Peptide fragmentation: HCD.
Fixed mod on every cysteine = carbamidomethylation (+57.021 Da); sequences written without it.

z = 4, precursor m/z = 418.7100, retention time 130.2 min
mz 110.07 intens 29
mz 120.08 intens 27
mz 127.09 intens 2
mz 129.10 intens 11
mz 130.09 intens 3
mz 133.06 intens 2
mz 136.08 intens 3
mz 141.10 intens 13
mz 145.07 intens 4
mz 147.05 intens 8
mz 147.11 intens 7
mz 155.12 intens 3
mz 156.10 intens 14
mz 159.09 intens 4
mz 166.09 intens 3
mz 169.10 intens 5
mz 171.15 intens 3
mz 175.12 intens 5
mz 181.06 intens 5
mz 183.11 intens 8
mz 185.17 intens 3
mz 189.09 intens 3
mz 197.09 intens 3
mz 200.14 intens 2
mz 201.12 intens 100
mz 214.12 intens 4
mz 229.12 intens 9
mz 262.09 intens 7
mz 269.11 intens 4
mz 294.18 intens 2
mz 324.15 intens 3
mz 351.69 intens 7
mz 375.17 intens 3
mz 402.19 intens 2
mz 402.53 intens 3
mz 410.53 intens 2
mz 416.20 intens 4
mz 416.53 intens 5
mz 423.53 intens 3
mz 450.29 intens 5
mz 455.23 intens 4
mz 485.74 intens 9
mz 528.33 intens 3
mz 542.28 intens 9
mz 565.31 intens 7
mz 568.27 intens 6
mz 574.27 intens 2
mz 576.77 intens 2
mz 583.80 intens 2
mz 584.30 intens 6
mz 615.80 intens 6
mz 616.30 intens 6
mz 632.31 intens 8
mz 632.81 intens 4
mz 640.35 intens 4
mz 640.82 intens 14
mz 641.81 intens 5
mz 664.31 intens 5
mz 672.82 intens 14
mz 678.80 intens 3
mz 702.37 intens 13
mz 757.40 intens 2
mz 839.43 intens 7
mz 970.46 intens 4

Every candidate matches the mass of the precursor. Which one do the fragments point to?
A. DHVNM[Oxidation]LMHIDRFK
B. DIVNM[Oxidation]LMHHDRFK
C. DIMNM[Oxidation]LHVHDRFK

Choice B, DIVNM[Oxidation]LMHHDRFK. b and y ions matched to peaks: 4 for A, 13 for B and 8 for C.

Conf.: high
What each peak is: imm. H 110.07 | imm. F 120.08 | y1-H2O+ 129.10 | y1-NH3+ 130.09 | y1+ 147.11 | a2+ 201.12 | internal VN 214.12 | b2+ 229.12 | internal NM[Oxidation] 262.09 | internal MH 269.11 | y2+ 294.18 | y5++ 351.69 | internal NM[Oxidation]L 375.17 | y3+ 450.29 | y7++ 485.74 | y8++ 542.28 | y4+ 565.31 | y9-CH4SO++ 583.80 | y9++ 615.80 | y9++ M+1 616.30 | y10-CH4SO++ 640.82 | y10-NH3++ 664.31 | y10++ 672.82 | y5+ 702.37 | y6+ 839.43 | b8+ 970.46